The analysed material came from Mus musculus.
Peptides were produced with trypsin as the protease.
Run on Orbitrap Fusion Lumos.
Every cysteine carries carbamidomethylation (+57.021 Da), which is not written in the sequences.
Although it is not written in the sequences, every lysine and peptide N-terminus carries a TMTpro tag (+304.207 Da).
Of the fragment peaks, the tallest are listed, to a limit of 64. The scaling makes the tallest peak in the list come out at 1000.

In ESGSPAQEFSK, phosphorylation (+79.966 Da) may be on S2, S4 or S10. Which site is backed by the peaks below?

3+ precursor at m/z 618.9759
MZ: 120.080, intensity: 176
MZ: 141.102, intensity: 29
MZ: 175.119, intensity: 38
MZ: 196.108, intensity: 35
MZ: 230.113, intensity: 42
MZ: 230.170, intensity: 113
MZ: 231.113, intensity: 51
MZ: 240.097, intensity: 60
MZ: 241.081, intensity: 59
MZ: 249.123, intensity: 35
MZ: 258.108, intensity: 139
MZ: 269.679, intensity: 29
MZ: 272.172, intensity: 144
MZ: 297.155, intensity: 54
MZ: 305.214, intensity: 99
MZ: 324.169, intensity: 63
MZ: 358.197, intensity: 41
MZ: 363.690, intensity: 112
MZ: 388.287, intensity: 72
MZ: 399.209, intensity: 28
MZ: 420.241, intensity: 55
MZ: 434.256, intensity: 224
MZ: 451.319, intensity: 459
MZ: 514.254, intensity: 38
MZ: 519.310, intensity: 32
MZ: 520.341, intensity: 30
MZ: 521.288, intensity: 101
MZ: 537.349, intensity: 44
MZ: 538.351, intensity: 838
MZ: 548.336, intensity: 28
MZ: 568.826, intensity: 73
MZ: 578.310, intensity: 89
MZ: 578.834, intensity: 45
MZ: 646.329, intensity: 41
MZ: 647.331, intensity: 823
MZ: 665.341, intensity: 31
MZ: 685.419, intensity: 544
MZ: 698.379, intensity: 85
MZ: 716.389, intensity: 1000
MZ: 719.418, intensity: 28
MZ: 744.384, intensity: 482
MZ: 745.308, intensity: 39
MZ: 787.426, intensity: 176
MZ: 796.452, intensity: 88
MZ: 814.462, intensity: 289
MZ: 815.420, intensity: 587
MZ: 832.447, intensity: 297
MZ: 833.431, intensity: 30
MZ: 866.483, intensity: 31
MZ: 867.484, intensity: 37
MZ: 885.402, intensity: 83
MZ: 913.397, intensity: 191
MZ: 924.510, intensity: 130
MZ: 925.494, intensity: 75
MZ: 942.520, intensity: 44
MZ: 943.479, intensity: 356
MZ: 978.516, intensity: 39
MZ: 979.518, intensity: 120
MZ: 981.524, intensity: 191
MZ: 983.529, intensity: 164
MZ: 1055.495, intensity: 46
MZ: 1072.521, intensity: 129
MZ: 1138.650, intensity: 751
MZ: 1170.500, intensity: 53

The answer is S4, corresponding to ESGS(+79.97)PAQEFSK. b2 at 521.288 and b3 at 578.310 can be matched with the modification on S4, but not with it on S2. Placement on S4 fits y2 at 538.351, y3 at 685.419 and y4 at 814.462; placement on S10 does not.

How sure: 99%
Identified fragments: 538.351 -> y2, 647.331 -> b4-H3PO4, 815.420 -> b6-H3PO4, 685.419 -> y3, 744.384 -> b5-H3PO4, 451.319 -> y1, 943.479 -> b7-H3PO4, 814.462 -> y4, 434.256 -> b1, 913.397 -> b6, 120.080 -> immonium F, 258.108 -> QE internal, 924.510 -> y5-H2O, 1072.521 -> b8-H3PO4, 521.288 -> b2, 305.214 -> cleaved tag, 578.310 -> b3, 796.452 -> y4-H2O, 885.402 -> a6, 925.494 -> y5-NH3, 240.097 -> QE-H2O internal, 297.155 -> PAQ internal, 1170.500 -> b8, 942.520 -> y5, 230.113 -> QE-CO internal, 745.308 -> b4, 520.341 -> y2-H2O, 269.679 -> y2²⁺